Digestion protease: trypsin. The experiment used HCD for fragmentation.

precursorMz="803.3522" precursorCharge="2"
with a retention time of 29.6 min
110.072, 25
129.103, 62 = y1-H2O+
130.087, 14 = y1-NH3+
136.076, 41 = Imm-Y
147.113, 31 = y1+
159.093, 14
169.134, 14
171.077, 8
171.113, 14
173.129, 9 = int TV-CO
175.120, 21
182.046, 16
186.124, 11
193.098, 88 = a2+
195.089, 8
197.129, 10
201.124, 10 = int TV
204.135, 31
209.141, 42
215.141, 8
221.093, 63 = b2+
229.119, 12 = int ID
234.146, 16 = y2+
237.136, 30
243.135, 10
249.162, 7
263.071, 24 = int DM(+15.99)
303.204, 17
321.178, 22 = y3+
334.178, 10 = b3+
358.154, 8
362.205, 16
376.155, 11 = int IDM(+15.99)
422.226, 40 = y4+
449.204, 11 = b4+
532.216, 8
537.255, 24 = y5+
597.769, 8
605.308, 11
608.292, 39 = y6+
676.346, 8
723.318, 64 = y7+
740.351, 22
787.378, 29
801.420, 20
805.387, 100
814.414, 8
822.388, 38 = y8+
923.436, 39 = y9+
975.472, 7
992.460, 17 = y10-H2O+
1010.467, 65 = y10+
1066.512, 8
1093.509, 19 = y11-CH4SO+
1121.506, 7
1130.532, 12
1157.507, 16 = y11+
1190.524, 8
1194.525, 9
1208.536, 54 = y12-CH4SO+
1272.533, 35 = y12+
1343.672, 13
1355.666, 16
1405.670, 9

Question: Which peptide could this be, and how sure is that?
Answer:
  GYIDM(+15.99)STVDADTSSK: very high, 99%

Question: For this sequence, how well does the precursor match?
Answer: theoretical_mz=803.3511; error=+1.4 ppm.

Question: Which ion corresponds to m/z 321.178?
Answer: Ion: y3+. m/z: 321.178. Corresponds to the last 3 residues (SSK), charge 1+.

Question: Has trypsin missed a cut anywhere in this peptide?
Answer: It has none.